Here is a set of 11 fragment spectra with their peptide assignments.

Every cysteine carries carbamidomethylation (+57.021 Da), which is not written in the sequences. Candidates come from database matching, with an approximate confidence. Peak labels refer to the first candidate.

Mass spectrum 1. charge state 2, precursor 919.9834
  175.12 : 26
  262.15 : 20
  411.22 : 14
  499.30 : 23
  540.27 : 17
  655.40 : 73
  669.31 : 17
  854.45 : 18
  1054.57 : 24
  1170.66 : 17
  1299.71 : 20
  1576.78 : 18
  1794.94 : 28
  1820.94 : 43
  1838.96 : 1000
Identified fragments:
* 175.12 = y1 +R
* 499.30 = y4 +PQV
* 655.40 = y5 +R
* 1170.66 = y10
* 1299.71 = y11 +E
* 411.22 = b4
* 540.27 = b5 +E
* 669.31 = b6 +E
* 854.45 = y7-NH3
* 1054.57 = y9-NH3
* 1838.96 = p
Rank 1: (pyro)-QLSVEEVTVTDRPQVR [0.90]

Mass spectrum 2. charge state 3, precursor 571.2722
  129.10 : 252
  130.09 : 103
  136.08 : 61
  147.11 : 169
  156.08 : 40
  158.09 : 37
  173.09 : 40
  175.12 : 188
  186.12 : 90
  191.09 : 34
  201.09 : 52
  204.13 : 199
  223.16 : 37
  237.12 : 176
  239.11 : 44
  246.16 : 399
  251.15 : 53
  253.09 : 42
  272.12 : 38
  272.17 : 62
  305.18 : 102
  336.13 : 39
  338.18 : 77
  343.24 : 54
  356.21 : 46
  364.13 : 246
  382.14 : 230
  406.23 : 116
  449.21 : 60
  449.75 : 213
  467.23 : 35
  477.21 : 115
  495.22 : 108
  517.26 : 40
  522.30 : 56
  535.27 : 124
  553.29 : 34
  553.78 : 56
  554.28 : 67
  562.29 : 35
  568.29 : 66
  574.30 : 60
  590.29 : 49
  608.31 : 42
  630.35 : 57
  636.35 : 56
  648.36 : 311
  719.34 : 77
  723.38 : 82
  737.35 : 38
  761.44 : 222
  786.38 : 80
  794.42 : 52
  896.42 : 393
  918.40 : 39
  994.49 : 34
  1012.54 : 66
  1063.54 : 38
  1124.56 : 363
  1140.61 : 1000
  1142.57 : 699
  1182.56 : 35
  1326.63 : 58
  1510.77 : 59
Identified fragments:
* 175.12 = y1 +R
* 338.18 = y2 +Y
* 522.30 = y4 +AL
* 636.35 = y5 +N
* 723.38 = y6 +S
* 794.42 = y7 +A
* 994.49 = y9 +AE
* 1182.56 = y11 +ST
* 918.40 = b9
* 495.22 = b10^2+ +A
* 158.09 = y1-NH3
* 237.12 = a2
* 136.08 = Imm-Y
Rank 1: TYAGHSTAEASNALYR [0.90]

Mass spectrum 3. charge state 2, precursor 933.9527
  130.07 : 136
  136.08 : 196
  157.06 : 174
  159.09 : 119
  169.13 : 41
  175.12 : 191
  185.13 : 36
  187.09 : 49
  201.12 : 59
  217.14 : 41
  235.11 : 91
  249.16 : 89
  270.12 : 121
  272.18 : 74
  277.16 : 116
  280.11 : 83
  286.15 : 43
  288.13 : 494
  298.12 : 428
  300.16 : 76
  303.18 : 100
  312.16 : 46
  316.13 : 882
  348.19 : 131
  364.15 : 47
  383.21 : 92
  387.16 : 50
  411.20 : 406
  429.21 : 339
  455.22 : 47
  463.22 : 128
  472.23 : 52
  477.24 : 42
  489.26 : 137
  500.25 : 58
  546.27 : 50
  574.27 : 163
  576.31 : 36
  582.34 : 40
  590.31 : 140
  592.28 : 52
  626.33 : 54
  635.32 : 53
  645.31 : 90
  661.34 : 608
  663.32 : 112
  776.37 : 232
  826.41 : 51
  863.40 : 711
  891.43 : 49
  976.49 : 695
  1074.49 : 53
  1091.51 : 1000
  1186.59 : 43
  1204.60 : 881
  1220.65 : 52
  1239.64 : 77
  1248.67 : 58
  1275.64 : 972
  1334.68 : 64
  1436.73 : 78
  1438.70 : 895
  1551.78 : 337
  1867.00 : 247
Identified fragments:
* 175.12 = y1 +R
* 303.18 = y2 +Q
* 489.26 = y3 +W
* 590.31 = y4 +T
* 661.34 = y5 +A
* 776.37 = y6 +D
* 863.40 = y7 +S
* 976.49 = y8 +I
* 1091.51 = y9 +D
* 1204.60 = y10 +L
* 1275.64 = y11 +A
* 1438.70 = y12 +Y
* 1551.78 = y13 +L
* 316.13 = b2 +EW
* 429.21 = b3 +L
* 592.28 = b4 +Y
* 663.32 = b5 +A
* 891.43 = b7 +LD
* 286.15 = y2-NH3
* 472.23 = y3-NH3
* 1074.49 = y9-NH3
* 1186.59 = y10-H2O
* 298.12 = b2-H2O
* 411.20 = b3-H2O
* 574.27 = b4-H2O
* 645.31 = b5-H2O
* 288.13 = a2
* 635.32 = a5
* 185.13 = internal-AL
* 201.12 = internal-IS
* 235.11 = internal-YA
* 249.16 = internal-LY-CO
* 277.16 = internal-LY
* 348.19 = internal-LYA
* 136.08 = Imm-Y
* 159.09 = Imm-W
Rank 1: EWLYALDISDATWQR [0.99]

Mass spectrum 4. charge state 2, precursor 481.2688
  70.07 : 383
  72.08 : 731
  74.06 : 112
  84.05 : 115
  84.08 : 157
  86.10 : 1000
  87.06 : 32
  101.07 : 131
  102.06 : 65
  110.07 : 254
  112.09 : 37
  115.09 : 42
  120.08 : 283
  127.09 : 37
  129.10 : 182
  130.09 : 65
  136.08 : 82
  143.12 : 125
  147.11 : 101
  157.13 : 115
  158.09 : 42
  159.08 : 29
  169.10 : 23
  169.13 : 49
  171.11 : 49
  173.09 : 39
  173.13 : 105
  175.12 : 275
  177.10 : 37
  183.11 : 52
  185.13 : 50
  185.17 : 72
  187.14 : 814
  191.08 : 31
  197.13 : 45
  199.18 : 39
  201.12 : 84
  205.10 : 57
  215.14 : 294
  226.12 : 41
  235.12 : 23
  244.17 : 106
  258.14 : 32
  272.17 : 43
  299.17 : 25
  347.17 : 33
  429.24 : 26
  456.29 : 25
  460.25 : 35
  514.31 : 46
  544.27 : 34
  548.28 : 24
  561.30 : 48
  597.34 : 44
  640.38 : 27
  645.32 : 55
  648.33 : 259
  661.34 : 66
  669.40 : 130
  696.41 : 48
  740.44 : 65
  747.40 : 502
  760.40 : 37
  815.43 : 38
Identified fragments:
* 175.12 = y1 +R
* 347.17 = y3 +GD
* 561.30 = y5 +TL
* 648.33 = y6 +S
* 747.40 = y7 +V
* 215.14 = b2 +TI
* 158.09 = y1-NH3
* 544.27 = y5-NH3
* 197.13 = b2-H2O
* 74.06 = a1
* 187.14 = a2
* 143.12 = internal-LG-CO
* 171.11 = internal-LG
* 72.08 = Imm-V
* 86.10 = Imm-L/I
* 112.09 = Imm-R-NH3
Rank 1: TIVSTLGDR [0.99]

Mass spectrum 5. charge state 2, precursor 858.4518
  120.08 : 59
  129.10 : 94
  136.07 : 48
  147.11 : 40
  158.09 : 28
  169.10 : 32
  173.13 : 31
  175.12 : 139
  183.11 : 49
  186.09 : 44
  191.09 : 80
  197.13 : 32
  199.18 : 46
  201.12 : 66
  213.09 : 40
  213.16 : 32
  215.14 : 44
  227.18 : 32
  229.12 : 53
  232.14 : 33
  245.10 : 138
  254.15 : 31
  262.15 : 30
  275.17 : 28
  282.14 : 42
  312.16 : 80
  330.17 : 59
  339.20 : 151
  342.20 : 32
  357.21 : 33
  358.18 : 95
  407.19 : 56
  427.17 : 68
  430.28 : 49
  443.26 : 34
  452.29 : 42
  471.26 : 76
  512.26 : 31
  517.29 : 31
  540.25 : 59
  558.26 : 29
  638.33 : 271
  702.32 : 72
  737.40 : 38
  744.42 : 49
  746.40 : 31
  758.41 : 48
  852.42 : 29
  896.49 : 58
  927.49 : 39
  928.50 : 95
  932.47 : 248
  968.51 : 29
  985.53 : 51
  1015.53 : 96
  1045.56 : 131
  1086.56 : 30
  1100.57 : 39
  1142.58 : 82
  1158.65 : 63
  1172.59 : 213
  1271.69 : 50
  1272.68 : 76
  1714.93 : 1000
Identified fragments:
* 147.11 = y1 +K
* 275.17 = y2 +Q
* 746.40 = y7
* 932.47 = y9 +GE
* 1045.56 = y10 +I
* 1158.65 = y11 +L
* 758.41 = y14^2+ +PM(ox)L
* 558.26 = b5
* 129.10 = y1-H2O
* 427.17 = b4-H2O
* 540.25 = b5-H2O
Rank 1: EAPM(ox)LLIGEGTAEIQK [0.90]

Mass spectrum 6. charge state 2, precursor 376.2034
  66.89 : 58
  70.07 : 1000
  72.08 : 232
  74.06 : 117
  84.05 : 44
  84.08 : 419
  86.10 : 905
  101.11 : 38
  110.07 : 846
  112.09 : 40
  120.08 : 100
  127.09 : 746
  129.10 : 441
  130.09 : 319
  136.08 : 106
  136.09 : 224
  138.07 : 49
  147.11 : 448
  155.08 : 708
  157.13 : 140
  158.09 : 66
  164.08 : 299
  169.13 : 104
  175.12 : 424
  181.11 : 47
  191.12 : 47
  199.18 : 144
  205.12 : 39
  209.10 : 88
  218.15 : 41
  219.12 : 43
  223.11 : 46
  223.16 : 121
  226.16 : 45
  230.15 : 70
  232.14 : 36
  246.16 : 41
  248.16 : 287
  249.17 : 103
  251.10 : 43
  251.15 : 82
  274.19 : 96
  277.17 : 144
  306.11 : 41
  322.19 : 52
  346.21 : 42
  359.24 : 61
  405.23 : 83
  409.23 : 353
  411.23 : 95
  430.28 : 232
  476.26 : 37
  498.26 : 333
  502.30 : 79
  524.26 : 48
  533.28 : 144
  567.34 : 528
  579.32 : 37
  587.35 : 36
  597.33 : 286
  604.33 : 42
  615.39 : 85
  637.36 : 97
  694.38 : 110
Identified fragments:
* 147.11 = y1 +K
* 248.16 = y2 +T
* 411.23 = y3 +Y
* 498.26 = y4 +S
* 597.33 = y5 +V
* 694.38 = y6 +P
* 155.08 = b2 +GP
* 129.10 = y1-H2O
* 130.09 = y1-NH3
* 230.15 = y2-H2O
* 579.32 = y5-H2O
* 127.09 = a2
* 226.16 = a3
* 70.07 = Imm-P
* 72.08 = Imm-V
* 74.06 = Imm-T
* 84.08 = Imm-K-NH3
* 101.11 = Imm-K
* 136.08 = Imm-Y
Rank 1: GPVSYTK [0.99]

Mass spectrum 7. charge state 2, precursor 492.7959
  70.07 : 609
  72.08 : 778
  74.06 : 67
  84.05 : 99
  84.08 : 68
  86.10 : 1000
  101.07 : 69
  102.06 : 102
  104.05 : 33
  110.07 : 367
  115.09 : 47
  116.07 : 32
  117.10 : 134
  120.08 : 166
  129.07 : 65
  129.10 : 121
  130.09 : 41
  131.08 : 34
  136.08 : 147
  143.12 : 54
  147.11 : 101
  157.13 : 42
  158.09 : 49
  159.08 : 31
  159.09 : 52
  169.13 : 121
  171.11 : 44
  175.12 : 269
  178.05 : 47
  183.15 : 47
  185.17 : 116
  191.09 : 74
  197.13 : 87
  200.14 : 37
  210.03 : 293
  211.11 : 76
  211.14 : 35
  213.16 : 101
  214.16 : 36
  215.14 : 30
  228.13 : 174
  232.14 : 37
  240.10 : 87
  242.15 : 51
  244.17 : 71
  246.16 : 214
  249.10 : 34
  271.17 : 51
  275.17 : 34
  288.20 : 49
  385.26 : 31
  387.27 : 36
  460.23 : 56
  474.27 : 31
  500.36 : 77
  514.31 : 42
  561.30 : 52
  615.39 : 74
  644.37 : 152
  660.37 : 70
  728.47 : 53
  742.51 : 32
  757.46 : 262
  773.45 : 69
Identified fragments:
* 175.12 = y1 +R
* 246.16 = y2 +A
* 474.27 = y4 +LD
* 644.37 = y6 +GL
* 757.46 = y7 +L
* 228.13 = b2 +VQ
* 158.09 = y1-NH3
* 211.11 = b2-NH3
* 200.14 = a2
* 143.12 = internal-LG-CO
* 171.11 = internal-LG
* 214.16 = internal-QL-CO
* 242.15 = internal-QL
* 72.08 = Imm-V
* 84.05 = Imm-Q-NH3
* 86.10 = Imm-L/I
* 101.07 = Imm-Q
Rank 1: VQLGLLDAR [0.98]

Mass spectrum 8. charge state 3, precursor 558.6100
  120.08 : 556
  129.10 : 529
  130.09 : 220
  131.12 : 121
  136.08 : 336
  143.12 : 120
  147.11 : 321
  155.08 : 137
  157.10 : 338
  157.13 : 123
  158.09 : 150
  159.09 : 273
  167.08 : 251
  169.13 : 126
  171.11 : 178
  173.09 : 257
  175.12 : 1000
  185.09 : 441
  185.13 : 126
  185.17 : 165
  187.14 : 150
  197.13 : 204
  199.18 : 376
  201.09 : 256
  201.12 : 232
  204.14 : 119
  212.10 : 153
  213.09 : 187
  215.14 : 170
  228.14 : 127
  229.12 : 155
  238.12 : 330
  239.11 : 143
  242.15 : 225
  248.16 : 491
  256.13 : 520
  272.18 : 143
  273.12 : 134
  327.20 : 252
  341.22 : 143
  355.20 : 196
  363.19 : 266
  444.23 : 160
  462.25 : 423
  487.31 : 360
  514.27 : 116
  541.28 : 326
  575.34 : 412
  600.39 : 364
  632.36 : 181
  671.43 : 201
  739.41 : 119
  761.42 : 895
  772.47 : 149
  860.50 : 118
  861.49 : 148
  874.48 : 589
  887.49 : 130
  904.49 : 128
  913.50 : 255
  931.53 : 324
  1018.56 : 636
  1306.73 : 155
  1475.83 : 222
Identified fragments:
* 175.12 = y1 +R
* 487.31 = y4 +AQL
* 600.39 = y5 +L
* 671.43 = y6 +A
* 772.47 = y7 +T
* 201.09 = b2 +AE
* 158.09 = y1-NH3
* 173.09 = a2
Rank 1: AEMTPDAGETALAQLR [0.90]

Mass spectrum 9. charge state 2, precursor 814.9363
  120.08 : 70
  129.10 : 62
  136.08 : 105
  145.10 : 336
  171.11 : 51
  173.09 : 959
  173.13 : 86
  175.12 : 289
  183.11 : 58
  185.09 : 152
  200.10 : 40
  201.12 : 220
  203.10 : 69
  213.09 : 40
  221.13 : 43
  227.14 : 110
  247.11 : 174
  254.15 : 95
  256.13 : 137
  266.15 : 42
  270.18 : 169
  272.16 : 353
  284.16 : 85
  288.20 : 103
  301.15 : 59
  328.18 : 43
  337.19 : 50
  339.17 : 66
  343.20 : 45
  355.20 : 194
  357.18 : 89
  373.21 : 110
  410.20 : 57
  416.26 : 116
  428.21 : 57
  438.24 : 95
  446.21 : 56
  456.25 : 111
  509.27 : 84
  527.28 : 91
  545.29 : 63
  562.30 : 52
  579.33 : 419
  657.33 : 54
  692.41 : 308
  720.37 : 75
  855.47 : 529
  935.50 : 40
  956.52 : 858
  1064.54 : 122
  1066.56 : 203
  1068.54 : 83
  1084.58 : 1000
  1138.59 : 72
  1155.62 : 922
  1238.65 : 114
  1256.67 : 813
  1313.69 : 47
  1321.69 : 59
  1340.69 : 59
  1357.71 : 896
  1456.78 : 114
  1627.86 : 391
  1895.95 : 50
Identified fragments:
* 175.12 = y1 +R
* 288.20 = y2 +L
* 416.26 = y3 +Q
* 579.33 = y4 +Y
* 692.41 = y5 +I
* 855.47 = y6 +Y
* 956.52 = y7 +T
* 1084.58 = y8 +Q
* 1155.62 = y9 +A
* 1256.67 = y10 +T
* 1357.71 = y11 +T
* 1456.78 = y12 +V
* 173.09 = b2 +TA
* 272.16 = b3 +V
* 373.21 = b4 +T
* 545.29 = b6 +TA
* 562.30 = y4-NH3
* 1066.56 = y8-H2O
* 1138.59 = y9-NH3
* 1238.65 = y10-H2O
* 1340.69 = y11-NH3
* 254.15 = b3-H2O
* 355.20 = b4-H2O
* 456.25 = b5-H2O
* 527.28 = b6-H2O
* 145.10 = a2
* 171.11 = internal-AV
* 173.13 = internal-VT-CO
* 183.11 = internal-VT-H2O
* 185.09 = internal-TT-H2O
* 200.10 = internal-AQ
* 201.12 = internal-VT
* 203.10 = internal-TT
* 301.15 = internal-TAQ
* 136.08 = Imm-Y
Rank 1: TAVTTAQTYIYQLR [0.99]

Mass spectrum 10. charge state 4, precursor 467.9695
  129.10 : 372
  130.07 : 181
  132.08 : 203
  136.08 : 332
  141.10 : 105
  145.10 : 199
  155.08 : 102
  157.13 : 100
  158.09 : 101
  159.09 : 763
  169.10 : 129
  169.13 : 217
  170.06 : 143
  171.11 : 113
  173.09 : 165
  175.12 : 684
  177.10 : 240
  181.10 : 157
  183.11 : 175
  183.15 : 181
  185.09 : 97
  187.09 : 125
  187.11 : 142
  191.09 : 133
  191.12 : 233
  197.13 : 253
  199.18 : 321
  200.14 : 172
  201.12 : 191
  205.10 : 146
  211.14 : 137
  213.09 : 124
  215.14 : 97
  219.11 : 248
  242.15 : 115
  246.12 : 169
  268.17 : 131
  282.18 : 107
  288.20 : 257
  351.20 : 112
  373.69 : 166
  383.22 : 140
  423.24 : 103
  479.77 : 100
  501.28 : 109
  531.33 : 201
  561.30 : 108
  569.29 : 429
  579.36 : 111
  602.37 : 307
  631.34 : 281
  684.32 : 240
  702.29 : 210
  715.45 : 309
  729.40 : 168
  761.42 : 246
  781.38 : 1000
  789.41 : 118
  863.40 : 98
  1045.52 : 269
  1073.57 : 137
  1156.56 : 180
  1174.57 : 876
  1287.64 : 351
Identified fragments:
* 175.12 = y1 +R
* 383.22 = y3 +AH
* 569.29 = y4 +W
* 684.32 = y5 +D
* 781.38 = y6 +P
* 702.29 = b6
* 158.09 = y1-NH3
* 211.14 = b2-NH3
* 159.09 = Imm-W
Rank 1: VKDDEDLSWPDWAHR [0.90]

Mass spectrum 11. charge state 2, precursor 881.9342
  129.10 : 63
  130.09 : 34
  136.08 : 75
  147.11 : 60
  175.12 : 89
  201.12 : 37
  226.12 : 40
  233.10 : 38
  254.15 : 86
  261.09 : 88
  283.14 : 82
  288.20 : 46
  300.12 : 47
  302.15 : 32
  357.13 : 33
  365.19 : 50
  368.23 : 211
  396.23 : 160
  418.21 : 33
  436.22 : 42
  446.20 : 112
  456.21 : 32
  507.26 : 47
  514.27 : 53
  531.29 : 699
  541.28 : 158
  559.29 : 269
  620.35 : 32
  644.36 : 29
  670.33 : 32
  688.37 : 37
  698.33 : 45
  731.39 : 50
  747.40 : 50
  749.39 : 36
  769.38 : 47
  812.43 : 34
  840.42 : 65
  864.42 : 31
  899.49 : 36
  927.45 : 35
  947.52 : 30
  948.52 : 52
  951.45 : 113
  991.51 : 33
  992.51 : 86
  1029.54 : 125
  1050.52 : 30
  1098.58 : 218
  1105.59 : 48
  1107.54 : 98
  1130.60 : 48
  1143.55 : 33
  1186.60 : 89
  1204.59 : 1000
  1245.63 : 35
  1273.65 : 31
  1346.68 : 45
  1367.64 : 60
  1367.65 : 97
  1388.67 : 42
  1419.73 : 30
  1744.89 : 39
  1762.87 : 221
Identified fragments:
* 175.12 = y1 +R
* 288.20 = y2 +L
* 688.37 = y6
* 1029.54 = y9 +PML
* 1130.60 = y10 +T
* 1245.63 = y11 +D
* 1346.68 = y12 +T
* 514.27 = y4-H2O
* 300.12 = b3-H2O
* 1762.87 = p
Rank 1: ESTVTDTPMLGVEDLR [0.90]

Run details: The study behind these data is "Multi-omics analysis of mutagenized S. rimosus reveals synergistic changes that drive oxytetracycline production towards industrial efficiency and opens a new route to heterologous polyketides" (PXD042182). This one is from Streptomyces rimosus subsp. rimosus. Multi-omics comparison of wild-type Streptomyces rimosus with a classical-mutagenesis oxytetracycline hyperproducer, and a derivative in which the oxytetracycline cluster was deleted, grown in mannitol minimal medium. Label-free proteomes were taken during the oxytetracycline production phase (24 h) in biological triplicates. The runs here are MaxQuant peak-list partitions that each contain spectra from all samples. The proteins were cleaved with trypsin. The instrument was Q Exactive HF. Processing: isotope clusters collapsed and converted to charge 1; other peaks left as measured.